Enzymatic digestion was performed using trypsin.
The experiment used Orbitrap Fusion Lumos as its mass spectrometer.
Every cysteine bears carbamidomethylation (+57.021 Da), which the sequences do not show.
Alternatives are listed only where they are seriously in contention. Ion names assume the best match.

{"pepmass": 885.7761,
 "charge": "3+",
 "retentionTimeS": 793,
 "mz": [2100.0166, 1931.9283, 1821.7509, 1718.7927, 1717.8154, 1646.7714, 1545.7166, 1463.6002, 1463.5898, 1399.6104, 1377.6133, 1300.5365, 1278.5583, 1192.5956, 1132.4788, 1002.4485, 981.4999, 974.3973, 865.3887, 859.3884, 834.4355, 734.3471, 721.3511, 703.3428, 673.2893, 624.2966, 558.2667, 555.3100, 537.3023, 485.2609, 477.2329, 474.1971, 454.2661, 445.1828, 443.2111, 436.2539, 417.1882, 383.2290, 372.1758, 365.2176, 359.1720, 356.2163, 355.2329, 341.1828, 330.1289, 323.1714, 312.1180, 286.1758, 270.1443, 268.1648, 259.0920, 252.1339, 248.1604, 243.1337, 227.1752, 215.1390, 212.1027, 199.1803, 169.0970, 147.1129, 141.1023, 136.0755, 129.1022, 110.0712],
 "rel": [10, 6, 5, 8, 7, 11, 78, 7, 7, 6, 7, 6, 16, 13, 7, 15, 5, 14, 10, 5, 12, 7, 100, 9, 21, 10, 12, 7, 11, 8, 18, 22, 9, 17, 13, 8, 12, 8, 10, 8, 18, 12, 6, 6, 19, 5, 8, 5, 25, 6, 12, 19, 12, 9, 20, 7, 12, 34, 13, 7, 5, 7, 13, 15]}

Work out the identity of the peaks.
147.1129 -> y1, 734.3471 -> y6, 865.3887 -> y7, 1002.4485 -> y8, 1278.5583 -> y10, 1377.6133 -> y11, 1545.7166 -> y13, 1646.7714 -> y14, 1717.8154 -> y15, 1931.9283 -> y17, 2100.0166 -> y19, 227.1752 -> b2, 356.2163 -> b3, 485.2609 -> b4, 129.1022 -> y1-H2O, 199.1803 -> a2, 252.1339 -> int(PAT-H2O), 268.1648 -> int(PAV), 270.1443 -> int(PAT), 286.1758 -> int(ATI), 312.1180 -> int(EEA-H2O), 330.1289 -> int(EEA), 341.1828 -> int(APAT), 372.1758 -> int(IEE), 383.2290 -> int(PATI), 443.2111 -> int(IEEA), 454.2661 -> int(PATIA), 555.3100 -> int(PATIAT), 110.0712 -> imm. H

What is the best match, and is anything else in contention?
IIEEAPATIATPAVFEHMEQCAVK
Conf.: 0.99
Probably mixed in: GSYHLDWDKMDDPNFIPFGGDTK, 3+, precursor 885.73. Ions: 248.1604 -> y2, 445.1828 -> b4, 477.2329 -> y5, 558.2667 -> b5, 624.2966 -> y6, 673.2893 -> b6, 721.3511 -> y7, 834.4355 -> y8, 974.3973 -> b8, 981.4999 -> y9, 1192.5956 -> y11, 1463.5898 -> b12, 1821.7509 -> b15